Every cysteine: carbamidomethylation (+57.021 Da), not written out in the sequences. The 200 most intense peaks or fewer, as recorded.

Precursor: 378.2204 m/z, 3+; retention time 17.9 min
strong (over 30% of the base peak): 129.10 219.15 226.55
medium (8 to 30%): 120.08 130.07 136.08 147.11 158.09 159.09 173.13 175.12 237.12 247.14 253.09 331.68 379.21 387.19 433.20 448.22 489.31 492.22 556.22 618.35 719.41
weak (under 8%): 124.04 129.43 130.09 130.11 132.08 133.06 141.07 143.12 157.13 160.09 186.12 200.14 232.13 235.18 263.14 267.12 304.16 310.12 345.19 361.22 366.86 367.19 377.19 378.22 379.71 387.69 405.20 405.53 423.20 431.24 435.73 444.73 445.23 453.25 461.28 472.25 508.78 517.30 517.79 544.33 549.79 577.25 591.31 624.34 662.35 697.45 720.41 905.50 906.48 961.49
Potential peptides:
1. VKWTESVRK: highly likely, 90%
Modifications: none | Precursor mass error: -0.6 ppm | Intensity explained: 31% | Bond coverage: 6 of 8 | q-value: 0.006 | Organism: Fervidobacterium pennivorans | Order taken from the database: S6-R8
Identified fragments:
* 147.11 = y1 +K
* 489.31 = y4 +SVR
* 618.35 = y5 +E
* 719.41 = y6 +T
* 905.50 = y7 +W
* 453.25 = y7++
* 517.30 = y8++ +K
* 129.10 = y1-H2O
* 130.09 = y1-NH3
* 444.73 = y7-NH3++
* 508.78 = y8-NH3++
* 378.22 = parent+++
* 159.09 = Imm-W
* 160.09 = Imm-W 13C
* 445.23 = y7-NH3++ 13C
* 517.79 = y8++ 13C
* 720.41 = y6 13C

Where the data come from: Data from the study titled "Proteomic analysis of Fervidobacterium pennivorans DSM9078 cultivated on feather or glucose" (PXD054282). Sample from Fervidobacterium pennivorans DSM 9078. The sample: strain: DSM 9078; genome: CP003260. Cleavage enzyme: trypsin. The instrument in this experiment was Orbitrap Exploris 480.